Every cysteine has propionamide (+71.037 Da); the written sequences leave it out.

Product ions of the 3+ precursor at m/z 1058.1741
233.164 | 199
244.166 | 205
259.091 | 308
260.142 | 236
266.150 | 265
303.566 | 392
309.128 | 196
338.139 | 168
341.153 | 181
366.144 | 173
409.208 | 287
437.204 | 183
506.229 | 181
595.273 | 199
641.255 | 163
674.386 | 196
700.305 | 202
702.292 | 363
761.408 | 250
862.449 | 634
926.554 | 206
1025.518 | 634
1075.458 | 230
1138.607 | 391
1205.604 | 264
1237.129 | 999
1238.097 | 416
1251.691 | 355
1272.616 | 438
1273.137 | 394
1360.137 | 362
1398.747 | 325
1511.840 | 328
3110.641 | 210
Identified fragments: 244.17 y2, 259.09 b2, 338.14 b3-18, 437.20 b4-18, 674.39 y7, 700.31 b6, 761.41 y8, 862.45 y9, 1025.52 y10, 1138.61 y11, 1237.13 y23^2, 1251.69 y12, 1272.62 y24^2, 1398.75 y13, 1511.84 y14
Likeliest peptide: EEPVCAPESM[Oxidation]GSEDILFLLYTSGSTGKPK
Est. probability: 90%
Modified residues: oxidation on M10 | Elemental formula: C138H218N32O49S2 | Calculated mass: 3171.4992 Da | Precursor mass error: +0.4 ppm | Share of listed intensity explained: 53% | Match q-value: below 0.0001 | Precursor neutral mass: 3171.500 Da

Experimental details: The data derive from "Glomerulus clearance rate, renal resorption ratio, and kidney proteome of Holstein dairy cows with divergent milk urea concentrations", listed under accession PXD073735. The sample analysed here came from Bos taurus. The sample: strain: German Holstein; material: kidney cortex and medulla; medium: total mixed ration, 15% crude protein. Proteins were subjected to digestion with trypsin. The instrument in this experiment was Q Exactive HF.